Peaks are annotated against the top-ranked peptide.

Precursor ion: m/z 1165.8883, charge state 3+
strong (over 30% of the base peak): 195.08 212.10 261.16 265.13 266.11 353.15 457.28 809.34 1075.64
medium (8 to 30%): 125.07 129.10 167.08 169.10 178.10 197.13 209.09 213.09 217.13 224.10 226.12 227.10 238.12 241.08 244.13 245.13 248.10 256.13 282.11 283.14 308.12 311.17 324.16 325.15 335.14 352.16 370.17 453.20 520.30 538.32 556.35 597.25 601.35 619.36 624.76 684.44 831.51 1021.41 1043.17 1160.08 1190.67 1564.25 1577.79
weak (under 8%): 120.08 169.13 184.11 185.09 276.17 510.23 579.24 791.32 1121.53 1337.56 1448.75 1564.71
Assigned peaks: 261.16 y2 | 457.28 y4 | 556.35 y5 | 684.44 y6 | 831.51 y7 | 1075.64 y9 | 538.32 y9++ | 1448.75 y12 | 1577.79 y13 | 212.10 b2 | 283.14 b3 | 370.17 b4 | 129.10 y1-H2O | 244.13 y2-NH3 | 195.08 b2-NH3 | 265.13 b3-H2O | 266.11 b3-NH3 | 352.16 b4-H2O | 353.15 b4-NH3 | 184.11 a2 | 167.08 internal SP-H2O | 169.10 internal PA | 169.13 internal VP-CO | 185.09 internal SP | 197.13 internal VP | 209.09 internal PE-H2O | 213.09 internal PD | 217.13 internal PF-CO | 227.10 internal PE | 238.12 internal PAS-H2O | 245.13 internal PF | 256.13 internal PAS | 276.17 internal FK | 311.17 internal PVN | 324.16 internal PPE | 453.20 internal PPEE | 520.30 internal PFFK | 597.25 internal PPEEGS | 619.36 internal PFFKV | 120.08 Imm-F
Proposed peptide: NPASPPEEGSPDPDSTGALVEEEDPFFKVPVNK
Reliability: strong, 90%
Molecular formula: C154H231N37O56; Calculated mass: 3494.6365 Da; Backbone bonds with an ion: 11 of 32; From protein: Pigment epithelium-derived factor (SERPINF1, P36955); Protein positions: 21-53; Measured neutral mass: 3494.643 Da

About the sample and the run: Source species: Homo sapiens. Fragmentation type: HCD.